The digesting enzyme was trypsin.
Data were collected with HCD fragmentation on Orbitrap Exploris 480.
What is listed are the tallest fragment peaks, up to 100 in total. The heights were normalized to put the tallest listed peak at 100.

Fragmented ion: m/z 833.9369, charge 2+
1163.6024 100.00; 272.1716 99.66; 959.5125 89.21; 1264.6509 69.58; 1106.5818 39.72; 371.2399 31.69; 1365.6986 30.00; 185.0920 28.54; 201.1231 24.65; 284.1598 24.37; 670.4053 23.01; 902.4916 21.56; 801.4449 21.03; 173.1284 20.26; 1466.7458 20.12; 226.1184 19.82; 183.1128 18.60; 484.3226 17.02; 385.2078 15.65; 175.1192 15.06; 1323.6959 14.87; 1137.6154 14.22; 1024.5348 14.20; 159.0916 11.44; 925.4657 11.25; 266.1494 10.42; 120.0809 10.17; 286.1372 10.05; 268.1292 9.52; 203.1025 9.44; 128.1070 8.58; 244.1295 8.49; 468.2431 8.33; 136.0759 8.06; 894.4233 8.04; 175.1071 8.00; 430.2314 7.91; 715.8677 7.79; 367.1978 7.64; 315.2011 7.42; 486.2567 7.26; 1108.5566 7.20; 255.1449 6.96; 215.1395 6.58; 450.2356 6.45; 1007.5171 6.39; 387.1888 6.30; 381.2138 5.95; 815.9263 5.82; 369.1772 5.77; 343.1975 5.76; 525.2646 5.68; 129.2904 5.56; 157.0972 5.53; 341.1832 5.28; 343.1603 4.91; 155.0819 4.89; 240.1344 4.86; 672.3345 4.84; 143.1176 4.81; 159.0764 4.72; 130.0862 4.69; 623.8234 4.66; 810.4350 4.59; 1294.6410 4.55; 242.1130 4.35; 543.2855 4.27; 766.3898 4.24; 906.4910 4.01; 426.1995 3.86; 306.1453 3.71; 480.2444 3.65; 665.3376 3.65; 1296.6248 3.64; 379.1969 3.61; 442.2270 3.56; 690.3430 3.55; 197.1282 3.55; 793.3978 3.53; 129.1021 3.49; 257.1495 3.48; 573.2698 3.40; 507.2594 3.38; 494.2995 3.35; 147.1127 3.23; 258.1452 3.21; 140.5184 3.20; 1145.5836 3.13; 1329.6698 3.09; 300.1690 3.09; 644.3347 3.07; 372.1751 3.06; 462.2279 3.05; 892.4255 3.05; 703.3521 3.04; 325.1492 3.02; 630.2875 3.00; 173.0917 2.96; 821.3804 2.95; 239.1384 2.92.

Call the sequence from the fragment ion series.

A precursor at m/z 833.9369 with charge 2+ means a neutral mass of 1665.859 Da.

The y series is read from the C-terminus and starts from water plus a proton (19.018):
y1 175.1192: +156.1014 = R
y2 272.1716: +97.0524 = P
y3 371.2399: +99.0683 = V
y4 484.3226: +113.0827 = L/I
y5 670.4053: +186.0827 = W
y6 801.4449: +131.0396 = M
y7 902.4916: +101.0467 = T
y8 959.5125: +57.0209 = G
y9 1106.5818: +147.0693 = F
y10 1163.6024: +57.0206 = G
y11 1264.6509: +101.0485 = T
y12 1365.6986: +101.0477 = T
y13 1466.7458: +101.0472 = T
The last y ion falls 200.12 short of MH+, which corresponds to perhaps L/I + S, or T + V (order unknown)

b-ion ladder, read starting at the N-terminus, from a single proton (1.007):
b2 201.1231: +200.1158 = perhaps L/I + S, or T + V (order unknown)
b ion 1296.6248: +1095.5017 = an unresolved gap
Delta (MH+ - H2O - last b): 352.23 = an unresolved gap

Combined: <200.1158>TTTGFGTMWLVPR. These steps give only the mass of each gap. Any L could be I.

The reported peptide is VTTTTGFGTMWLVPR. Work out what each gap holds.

Gap 200.1158 -> VT (200.116)
The whole peptide comes to 1665.855 Da, against 1665.859 measured.

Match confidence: very high
Annotation: 175.1192 = y1; 272.1716 = y2; 371.2399 = y3; 484.3226 = y4; 670.4053 = y5; 801.4449 = y6; 902.4916 = y7; 959.5125 = y8; 1106.5818 = y9; 1163.6024 = y10; 1264.6509 = y11; 1365.6986 = y12; 1466.7458 = y13; 201.1231 = b2; 1296.6248 = b12; 255.1449 = y2-NH3; 1145.5836 = y10-H2O; 623.8234 = y11-H2O²⁺; 183.1128 = b2-H2O; 284.1598 = b3-H2O; 385.2078 = b4-H2O; 486.2567 = b5-H2O; 690.3430 = b7-H2O; 173.1284 = a2; 159.0764 = int. TG; 175.1071 = int. TT-CO; 185.0920 = int. TT-H2O; 197.1282 = int. VP; 203.1025 = int. TT; 300.1690 = int. WL; 306.1453 = int. TGF; 120.0809 = immonium F; 159.0916 = immonium W